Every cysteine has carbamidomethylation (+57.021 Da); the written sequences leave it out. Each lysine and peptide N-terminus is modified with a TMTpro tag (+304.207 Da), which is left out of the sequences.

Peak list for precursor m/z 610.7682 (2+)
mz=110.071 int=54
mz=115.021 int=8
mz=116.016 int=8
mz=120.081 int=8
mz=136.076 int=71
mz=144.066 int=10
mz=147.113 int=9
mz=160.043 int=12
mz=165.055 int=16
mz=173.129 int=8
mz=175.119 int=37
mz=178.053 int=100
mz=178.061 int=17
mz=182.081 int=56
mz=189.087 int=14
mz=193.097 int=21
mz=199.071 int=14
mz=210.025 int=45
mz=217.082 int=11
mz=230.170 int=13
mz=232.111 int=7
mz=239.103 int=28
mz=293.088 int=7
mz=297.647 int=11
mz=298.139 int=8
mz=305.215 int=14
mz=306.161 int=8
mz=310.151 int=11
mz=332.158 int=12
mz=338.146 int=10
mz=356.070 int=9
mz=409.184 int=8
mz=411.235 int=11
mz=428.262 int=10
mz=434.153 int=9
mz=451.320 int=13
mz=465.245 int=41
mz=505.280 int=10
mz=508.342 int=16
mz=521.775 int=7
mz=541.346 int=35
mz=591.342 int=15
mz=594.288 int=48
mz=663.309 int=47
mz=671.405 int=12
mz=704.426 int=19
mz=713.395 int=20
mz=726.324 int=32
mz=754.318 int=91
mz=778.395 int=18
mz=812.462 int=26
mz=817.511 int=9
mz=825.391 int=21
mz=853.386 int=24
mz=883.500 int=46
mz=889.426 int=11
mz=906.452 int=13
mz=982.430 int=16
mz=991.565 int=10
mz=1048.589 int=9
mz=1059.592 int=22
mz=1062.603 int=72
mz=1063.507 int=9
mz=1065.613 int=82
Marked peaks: imm. Y (136.08), y1+ (182.08), y2+ (239.10), whole tag (305.22), b1+ (465.25), b2+ (594.29), a3+ (726.32), b3+ (754.32), a4+ (825.39), b4+ (853.39), b5+ (982.43)
Likeliest peptide: CECVEGY (secure)
Modifications: only the fixed ones; Precursor error: +3.6 ppm; Bonds covered: 6 of 6; Protein match: Nidogen-1 (Nid1, P10493); Species: Mus musculus; Measured neutral mass: 1219.522 Da; Cleavage: one end was not made by the enzyme

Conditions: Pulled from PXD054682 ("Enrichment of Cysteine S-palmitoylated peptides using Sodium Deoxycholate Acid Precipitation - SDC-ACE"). Organisms in this study: Acyrthosiphon pisum and Mus musculus. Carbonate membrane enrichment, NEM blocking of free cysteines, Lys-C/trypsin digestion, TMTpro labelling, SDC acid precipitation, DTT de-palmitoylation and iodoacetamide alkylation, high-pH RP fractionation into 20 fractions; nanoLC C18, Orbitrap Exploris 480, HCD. Proteolysis: trypsin. Fragmented using HCD.